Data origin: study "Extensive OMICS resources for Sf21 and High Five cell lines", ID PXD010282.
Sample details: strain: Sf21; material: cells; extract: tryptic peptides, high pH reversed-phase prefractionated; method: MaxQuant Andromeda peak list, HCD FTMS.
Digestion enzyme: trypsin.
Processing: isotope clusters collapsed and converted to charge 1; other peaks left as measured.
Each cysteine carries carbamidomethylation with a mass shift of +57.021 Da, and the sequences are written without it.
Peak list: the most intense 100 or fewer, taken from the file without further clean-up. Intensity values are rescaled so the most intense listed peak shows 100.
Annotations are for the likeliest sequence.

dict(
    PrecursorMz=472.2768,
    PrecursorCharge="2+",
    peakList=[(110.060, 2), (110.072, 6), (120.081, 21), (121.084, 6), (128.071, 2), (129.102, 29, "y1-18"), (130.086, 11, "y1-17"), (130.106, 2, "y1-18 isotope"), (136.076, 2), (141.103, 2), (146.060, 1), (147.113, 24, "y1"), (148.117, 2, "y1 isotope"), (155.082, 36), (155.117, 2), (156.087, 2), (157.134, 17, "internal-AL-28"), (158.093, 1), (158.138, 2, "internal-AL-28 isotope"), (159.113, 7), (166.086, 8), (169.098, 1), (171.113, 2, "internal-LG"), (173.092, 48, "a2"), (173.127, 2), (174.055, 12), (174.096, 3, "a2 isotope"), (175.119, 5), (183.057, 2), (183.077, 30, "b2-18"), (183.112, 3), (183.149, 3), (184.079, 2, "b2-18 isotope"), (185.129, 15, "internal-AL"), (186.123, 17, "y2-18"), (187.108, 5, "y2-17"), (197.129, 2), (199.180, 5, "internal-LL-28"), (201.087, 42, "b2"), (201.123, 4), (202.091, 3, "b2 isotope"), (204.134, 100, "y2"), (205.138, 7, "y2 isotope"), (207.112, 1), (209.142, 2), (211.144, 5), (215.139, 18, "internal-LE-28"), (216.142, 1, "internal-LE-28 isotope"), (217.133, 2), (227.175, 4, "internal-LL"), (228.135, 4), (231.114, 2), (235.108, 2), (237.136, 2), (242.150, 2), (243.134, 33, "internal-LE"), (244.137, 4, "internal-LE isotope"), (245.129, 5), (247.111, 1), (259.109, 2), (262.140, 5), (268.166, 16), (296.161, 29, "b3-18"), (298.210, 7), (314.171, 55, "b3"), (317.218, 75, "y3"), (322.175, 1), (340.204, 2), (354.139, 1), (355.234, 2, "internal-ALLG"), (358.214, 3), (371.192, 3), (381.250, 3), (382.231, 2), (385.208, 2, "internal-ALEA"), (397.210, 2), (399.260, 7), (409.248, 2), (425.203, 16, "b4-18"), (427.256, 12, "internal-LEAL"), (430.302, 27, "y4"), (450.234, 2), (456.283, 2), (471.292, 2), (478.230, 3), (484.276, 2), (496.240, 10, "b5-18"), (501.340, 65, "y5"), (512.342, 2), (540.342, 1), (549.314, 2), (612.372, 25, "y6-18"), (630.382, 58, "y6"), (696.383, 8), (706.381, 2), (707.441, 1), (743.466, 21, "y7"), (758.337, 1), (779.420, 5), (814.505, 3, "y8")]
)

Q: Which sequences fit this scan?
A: EALEALLGK, probability 0.99

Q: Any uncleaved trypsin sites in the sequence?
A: Zero missed sites.